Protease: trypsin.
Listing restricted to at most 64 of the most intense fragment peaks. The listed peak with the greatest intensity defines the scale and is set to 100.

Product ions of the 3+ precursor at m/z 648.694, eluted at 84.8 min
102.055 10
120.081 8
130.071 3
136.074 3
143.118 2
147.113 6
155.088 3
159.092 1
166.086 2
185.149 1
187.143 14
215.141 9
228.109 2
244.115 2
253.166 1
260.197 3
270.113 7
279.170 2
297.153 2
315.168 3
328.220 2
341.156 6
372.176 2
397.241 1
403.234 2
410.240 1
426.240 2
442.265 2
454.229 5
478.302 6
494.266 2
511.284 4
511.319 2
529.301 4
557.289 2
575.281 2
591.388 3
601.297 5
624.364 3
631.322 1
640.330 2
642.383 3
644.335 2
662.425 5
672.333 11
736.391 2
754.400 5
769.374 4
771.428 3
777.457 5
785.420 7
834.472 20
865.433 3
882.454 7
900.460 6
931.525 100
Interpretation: TLLNSIEELPGDALFAIK (0.99)
PTMs: none | Molecular formula: C89H146N20O28 | Theoretical neutral mass: 1943.0615 Da | Bonds covered: 15 of 17 | Precursor neutral mass: 1943.060 Da
Marked peaks:
immonium E 102.055
immonium F 120.081
y1 147.113
a2 187.143
b2 215.141
y2 260.197
internal LNS-H2O 297.153
internal LNS 315.168
b3 328.220
internal IEE 372.176
internal ALFA 403.234
b4 442.265
internal PGDAL 454.229
y4 478.302
b5-H2O 511.284
b5 529.301
y5 591.388
internal PGDALF 601.297
b6-H2O 624.364
b6 642.383
y6 662.425
b7-NH3 754.400
b7 771.428
y7 777.457
y8 834.472
b8-H2O 882.454
b8 900.460
y9 931.525